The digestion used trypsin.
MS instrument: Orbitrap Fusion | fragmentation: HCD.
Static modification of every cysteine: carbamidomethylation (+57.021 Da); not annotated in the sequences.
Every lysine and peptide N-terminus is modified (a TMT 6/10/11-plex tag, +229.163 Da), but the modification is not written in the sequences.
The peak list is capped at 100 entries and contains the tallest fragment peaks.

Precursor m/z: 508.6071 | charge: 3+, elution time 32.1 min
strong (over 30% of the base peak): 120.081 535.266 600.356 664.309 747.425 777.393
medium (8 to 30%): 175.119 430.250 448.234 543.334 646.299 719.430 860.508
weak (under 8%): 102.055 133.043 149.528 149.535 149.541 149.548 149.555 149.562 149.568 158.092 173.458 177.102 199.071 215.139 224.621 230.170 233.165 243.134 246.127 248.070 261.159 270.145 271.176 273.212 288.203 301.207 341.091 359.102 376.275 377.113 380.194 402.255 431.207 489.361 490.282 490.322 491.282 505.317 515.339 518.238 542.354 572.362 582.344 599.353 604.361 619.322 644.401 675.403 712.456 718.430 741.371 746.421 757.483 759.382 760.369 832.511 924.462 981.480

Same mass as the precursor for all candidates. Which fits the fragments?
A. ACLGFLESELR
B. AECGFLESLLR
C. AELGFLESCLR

Option C. Match counts for b and y ions: 3 for A, 4 for B and 15 for C.

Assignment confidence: 0.99
Interpreted peaks: 102.055 imm. E | 120.081 imm. F | 133.043 imm. C(cam) | 158.092 y1-NH3 | 175.119 y1 | 215.139 EL-CO internal | 224.621 y3++ | 230.170 cleaved tag | 233.165 FL-CO internal | 243.134 EL internal | 248.070 SC internal | 261.159 FL internal | 271.176 y2-NH3 | 273.212 a1 | 288.203 y2 | 301.207 b1 | 359.102 ESC-H2O internal | 377.113 ESC internal | 380.194 y6-H2O++ | 402.255 a2 | 430.250 b2 | 431.207 y3-NH3 | 448.234 y3 | 515.339 a3 | 518.238 y4-NH3 | 535.266 y4 | 543.334 b3 | 572.362 a4 | 582.344 b4-H2O | 600.356 b4 | 646.299 y5-H2O | 664.309 y5 | 719.430 a5 | 747.425 b5 | 759.382 y6-H2O | 760.369 y6-NH3 | 777.393 y6 | 832.511 a6 | 860.508 b6 | 924.462 y7 | 981.480 y8